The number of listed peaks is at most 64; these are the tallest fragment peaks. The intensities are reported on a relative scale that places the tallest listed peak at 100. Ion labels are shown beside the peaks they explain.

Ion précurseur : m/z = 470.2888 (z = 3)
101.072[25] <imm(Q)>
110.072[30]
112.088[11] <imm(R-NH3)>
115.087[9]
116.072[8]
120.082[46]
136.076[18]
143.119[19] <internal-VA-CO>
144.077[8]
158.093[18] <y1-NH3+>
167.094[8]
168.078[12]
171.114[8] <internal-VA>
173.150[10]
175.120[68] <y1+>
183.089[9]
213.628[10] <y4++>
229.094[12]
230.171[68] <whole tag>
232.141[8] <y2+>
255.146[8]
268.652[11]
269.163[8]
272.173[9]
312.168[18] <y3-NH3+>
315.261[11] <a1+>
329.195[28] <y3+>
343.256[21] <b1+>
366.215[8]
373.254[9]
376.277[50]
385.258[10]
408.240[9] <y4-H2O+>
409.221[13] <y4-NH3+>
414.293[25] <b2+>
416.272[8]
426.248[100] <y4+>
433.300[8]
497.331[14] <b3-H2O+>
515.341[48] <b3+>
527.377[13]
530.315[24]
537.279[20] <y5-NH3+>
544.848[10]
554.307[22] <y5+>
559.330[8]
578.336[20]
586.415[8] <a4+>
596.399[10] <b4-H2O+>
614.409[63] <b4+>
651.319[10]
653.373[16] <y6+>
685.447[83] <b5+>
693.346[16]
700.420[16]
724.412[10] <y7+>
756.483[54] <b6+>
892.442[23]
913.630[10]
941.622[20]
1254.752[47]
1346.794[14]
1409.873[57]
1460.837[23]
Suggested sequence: (+229.16)-LATVAAVQPPGR
ID confidence: 0.99
Modified residues: a TMT 6/10/11-plex tag on the N-terminus
Elemental formula: C60[13C]4H110N17[15N]O17
Calculated monoisotopic mass: 1407.8401 Da
Share of listed intensity explained: 57%
Cleavages seen: 11 of 11
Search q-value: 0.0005
Species: Cupriavidus necator
Measured neutral mass: 1407.845 Da
Order not shown by the fragments: none

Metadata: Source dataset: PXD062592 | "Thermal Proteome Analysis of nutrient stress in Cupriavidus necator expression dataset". Sampled organism(s): Cupriavidus necator H16. The sample: strain: H16; material: cells. Protease for the digest: trypsin. The instrument was Q Exactive. Peaks come from MaxQuant's processed lists, in which most multiply charged fragments are given as 1+.